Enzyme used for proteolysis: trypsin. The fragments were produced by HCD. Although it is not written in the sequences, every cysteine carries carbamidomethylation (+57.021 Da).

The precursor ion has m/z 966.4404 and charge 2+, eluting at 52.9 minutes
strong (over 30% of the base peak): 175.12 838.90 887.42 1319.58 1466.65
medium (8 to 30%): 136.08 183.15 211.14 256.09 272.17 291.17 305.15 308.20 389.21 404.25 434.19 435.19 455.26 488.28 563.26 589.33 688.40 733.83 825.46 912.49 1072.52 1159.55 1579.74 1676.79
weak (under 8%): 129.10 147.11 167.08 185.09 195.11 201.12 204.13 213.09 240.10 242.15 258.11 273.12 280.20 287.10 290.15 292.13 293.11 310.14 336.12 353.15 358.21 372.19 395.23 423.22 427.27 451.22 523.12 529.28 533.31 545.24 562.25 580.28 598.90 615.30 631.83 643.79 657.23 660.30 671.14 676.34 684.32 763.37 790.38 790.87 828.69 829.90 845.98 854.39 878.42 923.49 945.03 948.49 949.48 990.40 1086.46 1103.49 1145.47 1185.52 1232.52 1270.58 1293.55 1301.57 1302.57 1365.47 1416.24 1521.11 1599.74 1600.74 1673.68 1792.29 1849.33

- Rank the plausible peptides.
  [Carbamyl]-DPPLFCSCSHVTVVDR
Posterior probability: 99%

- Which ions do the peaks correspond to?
  y1 at 175.12; internal-PL-CO at 183.15; internal-PP at 195.11; internal-VT at 201.12; internal-PL at 211.14; b2 at 256.09; y2-NH3 at 273.12; y2 at 290.15; internal-PPL at 308.20; b3 at 353.15; internal-PLF at 358.21; y3-NH3 at 372.19; y3 at 389.21; internal-PPLF at 455.26; y4 at 488.28; y10++ at 580.28; y5 at 589.33; internal-PPLFC at 615.30; y11++ at 660.30; y6 at 688.40; y12++ at 733.83; y13++ at 790.38; y13++ isotope at 790.87; y7 at 825.46; y14-H2O++ at 829.90; y14++ at 838.90; y15-H2O++ at 878.42; y15++ at 887.42; y8 at 912.49; y9 at 1072.52; y10 at 1159.55; y11-H2O at 1301.57; y11-H2O isotope at 1302.57; y11 at 1319.58; y12 at 1466.65; y13 at 1579.74; y14 at 1676.79

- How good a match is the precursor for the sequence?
  Using the theoretical m/z of 966.4406, one obtains an error of -0.2 ppm.

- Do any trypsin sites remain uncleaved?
  Missed sites: 0.

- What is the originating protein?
  STAM-binding protein (STAMBP, O95630), residues 401 to 416.